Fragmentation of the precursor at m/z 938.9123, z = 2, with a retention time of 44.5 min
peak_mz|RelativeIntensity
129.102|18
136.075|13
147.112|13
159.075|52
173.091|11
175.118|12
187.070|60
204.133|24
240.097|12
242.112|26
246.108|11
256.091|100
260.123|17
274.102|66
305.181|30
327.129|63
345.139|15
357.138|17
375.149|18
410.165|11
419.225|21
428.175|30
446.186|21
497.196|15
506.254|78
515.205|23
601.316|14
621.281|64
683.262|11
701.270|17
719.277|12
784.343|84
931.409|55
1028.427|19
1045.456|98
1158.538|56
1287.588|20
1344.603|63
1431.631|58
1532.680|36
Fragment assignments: b3-H2O 256.091; y9 1045.456; y7 784.343; y5 506.254; b3 274.102; y6 621.281; y12 1344.603; b4-H2O 327.129; b2 187.070; y13 1431.631; y10 1158.538; y8 931.409; a2 159.075; y14 1532.680; y3 305.181; b5-H2O 428.175; internal-SAT-H2O 242.112; y2 204.133; b6-H2O 515.205; y4 419.225; b5 446.186; y11 1287.588; y9-NH3 1028.427; y1-H2O 129.102; internal-TSGE 375.149; b8-H2O 701.270; internal-SAT 260.123; b4 345.139; y1 147.112; imm Y 136.075; b8 719.277; internal-AT 173.091; a3 246.108
Rank 1: DASATSGEINFYDSNTGK (0.99)
Error: -1.2 ppm
Share of listed intensity explained: 93%
Bond coverage: 16 of 17
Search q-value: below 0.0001
Residues the ladder does not order: D1-A2

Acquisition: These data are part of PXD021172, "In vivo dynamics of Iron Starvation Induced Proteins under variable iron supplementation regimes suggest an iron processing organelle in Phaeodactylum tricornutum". The biological source of the sample is Phaeodactylum tricornutum. Recorded for this sample: material: cells. Peptides were generated by digestion with trypsin. Instrument of acquisition: Q Exactive Plus.